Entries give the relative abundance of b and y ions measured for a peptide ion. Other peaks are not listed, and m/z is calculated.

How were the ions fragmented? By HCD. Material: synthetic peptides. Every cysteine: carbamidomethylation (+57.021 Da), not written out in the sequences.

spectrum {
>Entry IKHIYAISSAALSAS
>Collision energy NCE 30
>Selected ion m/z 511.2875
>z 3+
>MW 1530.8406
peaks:
106.05,599 (y1)
177.09,310 (y2)
242.19,50 (b2)
264.12,70 (y3)
363.72,80 (b6^2+)
377.20,30 (y4)
379.25,40 (b3)
420.26,90 (b7^2+)
463.78,50 (b8^2+)
492.33,70 (b4)
507.29,90 (b9^2+)
542.81,460 (b10^2+)
578.33,999 (b11^2+)
634.87,150 (b12^2+)
655.39,80 (b5)
678.39,100 (b13^2+)
726.43,180 (b6)
839.51,130 (b7)
926.55,40 (b8)
1013.58,20 (b9)
1084.61,60 (b10)
1155.65,190 (b11)
}

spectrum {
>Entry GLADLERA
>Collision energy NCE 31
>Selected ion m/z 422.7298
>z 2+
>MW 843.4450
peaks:
171.11,310 (b2)
242.15,40 (b3)
246.16,100 (y2)
375.20,120 (y3)
488.28,500 (y4)
603.31,659 (y5)
674.35,999 (y6)
}

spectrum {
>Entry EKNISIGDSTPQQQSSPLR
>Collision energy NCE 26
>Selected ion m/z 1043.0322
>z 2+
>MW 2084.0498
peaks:
175.12,80 (y1)
258.14,130 (b2)
372.19,160 (b3)
385.26,200 (y3)
472.29,80 (y4)
485.27,200 (b4)
559.32,140 (y5)
572.30,60 (b5)
685.39,130 (b6)
687.38,120 (y6)
815.44,100 (y7)
857.44,220 (b8)
978.51,120 (y18^2+)
1040.55,759 (y9)
1045.52,140 (b10)
1141.60,130 (y10)
1228.63,450 (y11)
1343.66,60 (y12)
1400.68,999 (y13)
1513.76,280 (y14)
1600.79,480 (y15)
1713.88,100 (y16)
}

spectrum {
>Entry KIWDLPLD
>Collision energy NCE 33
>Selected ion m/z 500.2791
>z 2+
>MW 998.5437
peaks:
134.04,250 (y1)
242.19,30 (b2)
247.13,100 (y2)
344.18,270 (y3)
428.27,80 (b3)
457.27,30 (y4)
543.29,210 (b4)
656.38,999 (b5)
753.43,70 (b6)
866.51,60 (b7)
}

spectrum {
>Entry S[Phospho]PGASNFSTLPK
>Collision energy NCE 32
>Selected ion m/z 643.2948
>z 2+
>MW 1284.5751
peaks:
147.11,90 (y1)
244.17,999 (y2)
265.06,170 (b2)
322.08,100 (b3)
357.25,110 (y3)
393.12,20 (b4)
458.30,50 (y4)
545.33,140 (y5)
559.80,320 (y11^2+)
692.40,120 (y6)
806.44,160 (y7)
893.47,400 (y8)
964.51,619 (y9)
1021.53,270 (y10)
1118.58,20 (y11)
}

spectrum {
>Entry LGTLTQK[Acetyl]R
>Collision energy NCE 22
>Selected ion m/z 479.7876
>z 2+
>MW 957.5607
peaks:
171.11,120 (b2)
175.12,90 (y1)
272.16,290 (b3)
287.67,20 (y4^2+)
344.21,60 (y5^2+)
345.22,100 (y2)
385.24,90 (b4)
394.73,340 (y6^2+)
423.25,130 (y7^2+)
473.28,330 (y3)
486.29,40 (b5)
574.33,999 (y4)
614.35,30 (b6)
687.41,310 (y5)
784.46,20 (b7)
788.46,160 (y6)
845.48,260 (y7)
}

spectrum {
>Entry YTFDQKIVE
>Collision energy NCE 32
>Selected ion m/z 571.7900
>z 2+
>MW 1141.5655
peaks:
148.06,819 (y1)
247.13,460 (y2)
265.12,899 (b2)
488.31,300 (y4)
527.21,110 (b4)
616.37,260 (y5)
655.27,200 (b5)
731.39,999 (y6)
783.37,350 (b6)
878.46,749 (y7)
896.45,579 (b7)
979.51,240 (y8)
995.52,80 (b8)
}